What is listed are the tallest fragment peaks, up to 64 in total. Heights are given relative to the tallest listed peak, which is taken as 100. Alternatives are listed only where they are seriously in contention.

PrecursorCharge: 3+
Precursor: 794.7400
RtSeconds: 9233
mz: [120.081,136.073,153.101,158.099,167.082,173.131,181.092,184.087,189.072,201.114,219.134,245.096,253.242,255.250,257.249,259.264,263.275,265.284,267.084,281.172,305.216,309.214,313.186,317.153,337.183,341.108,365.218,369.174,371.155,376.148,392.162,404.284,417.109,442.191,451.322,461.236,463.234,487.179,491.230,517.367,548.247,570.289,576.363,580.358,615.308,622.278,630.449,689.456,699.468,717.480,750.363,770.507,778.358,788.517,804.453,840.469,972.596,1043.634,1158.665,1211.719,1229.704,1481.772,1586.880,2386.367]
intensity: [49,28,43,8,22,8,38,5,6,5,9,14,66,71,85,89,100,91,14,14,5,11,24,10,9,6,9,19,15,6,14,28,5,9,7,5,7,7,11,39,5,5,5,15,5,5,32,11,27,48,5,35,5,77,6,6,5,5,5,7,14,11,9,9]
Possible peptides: {"[+304.2071]-VIISAPSADAPM[+15.9949]FVMGVNQD": "possible", "[+304.2071]-VIISAPSADAPMFVM[+15.9949]GVNQD": "unlikely", "[+304.2071]-VIISAPSADAP[+15.9949]MFVMGVNQD": "unlikely"}
The doubt is over which residue is modified.
Neutral mass: 2381.198 Da
Annotation (top candidate): imm(F) at 120.081, intact tag at 305.216, int PSAD at 371.155, y3 at 376.148, int PM[+15.9949]F at 392.162, b1 at 404.284, int PSADA at 442.191, int PM[+15.9949]FV at 491.230, b2 at 517.367, b3 at 630.449, b4-H2O at 699.468, b4 at 717.480, b5-H2O at 770.507, b5 at 788.517, b7 at 972.596, b8 at 1043.634, b9 at 1158.665, b10 at 1229.704

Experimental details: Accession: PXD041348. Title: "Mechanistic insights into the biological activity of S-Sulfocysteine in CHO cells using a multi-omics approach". Derived from Cricetulus griseus. Recorded for this sample: run type: fraction series; strain: CHO-K1 GS; material: cells; extract: tryptic peptides, high pH reversed-phase fraction; fraction: fraction 3. Proteins were digested with trypsin. Mass spectrometer: timsTOF Pro.